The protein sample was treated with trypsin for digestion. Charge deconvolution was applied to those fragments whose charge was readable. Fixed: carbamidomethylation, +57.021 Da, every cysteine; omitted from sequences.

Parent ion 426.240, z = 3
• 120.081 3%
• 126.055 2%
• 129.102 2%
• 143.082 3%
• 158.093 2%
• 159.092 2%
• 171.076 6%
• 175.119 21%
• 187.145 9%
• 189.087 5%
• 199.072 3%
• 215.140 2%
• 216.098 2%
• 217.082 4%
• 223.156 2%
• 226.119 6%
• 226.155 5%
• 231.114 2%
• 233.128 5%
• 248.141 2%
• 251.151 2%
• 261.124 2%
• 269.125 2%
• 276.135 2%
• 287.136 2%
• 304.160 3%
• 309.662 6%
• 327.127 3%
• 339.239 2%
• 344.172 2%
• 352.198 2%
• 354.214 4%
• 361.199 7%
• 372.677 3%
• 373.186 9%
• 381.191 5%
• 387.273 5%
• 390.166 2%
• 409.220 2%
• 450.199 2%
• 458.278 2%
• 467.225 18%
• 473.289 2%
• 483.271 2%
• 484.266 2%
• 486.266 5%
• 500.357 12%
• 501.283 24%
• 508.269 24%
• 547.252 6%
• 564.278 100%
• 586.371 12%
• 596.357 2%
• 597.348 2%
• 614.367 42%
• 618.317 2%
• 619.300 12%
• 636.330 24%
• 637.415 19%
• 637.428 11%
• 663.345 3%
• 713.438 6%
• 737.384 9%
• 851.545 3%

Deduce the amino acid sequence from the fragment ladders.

Converting the precursor at m/z 426.240 (3+) to neutral mass gives 1275.698 Da.

y ladder from the C-terminus, baseline water + proton = 19.018:
y1 175.119: +156.101 = R
y2 304.160: +129.041 = E
y3 467.225: +163.065 = Y
y4 564.278: +97.053 = P
y5 663.345: +99.067 = V
The whole peptide (MH+) lies 613.36 above the last y ion, matching an unresolved gap

b ladder from the N-terminus, baseline proton = 1.007:
b2 226.155: +225.148 = a mass that would fit K + P
b3 354.214: +128.059 = Q
b4 501.283: +147.069 = F
b5 614.367: +113.084 = L/I
b6 713.438: +99.071 = V

From these steps alone: [225.148]QFLVPYER. I and L are not distinguished.

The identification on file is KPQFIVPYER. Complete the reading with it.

225.148: KP, 225.148 by calculation
The peptide's calculated mass is 1275.698 Da.

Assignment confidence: 0.99
Peak assignments: 120.081 -> imm. F | 158.093 -> y1-NH3 | 175.119 -> y1 | 226.119 -> int PQ | 226.155 -> b2 | 233.128 -> int PY-CO | 248.141 -> int QF-CO | 261.124 -> int PY | 276.135 -> int QF | 287.136 -> y2-NH3 | 304.160 -> y2 | 354.214 -> b3 | 373.186 -> int PQF | 390.166 -> int PYE | 450.199 -> y3-NH3 | 467.225 -> y3 | 473.289 -> a4 | 483.271 -> b4-H2O | 501.283 -> b4 | 547.252 -> y4-NH3 | 564.278 -> y4 | 586.371 -> a5 | 596.357 -> b5-H2O | 614.367 -> b5 | 663.345 -> y5 | 713.438 -> b6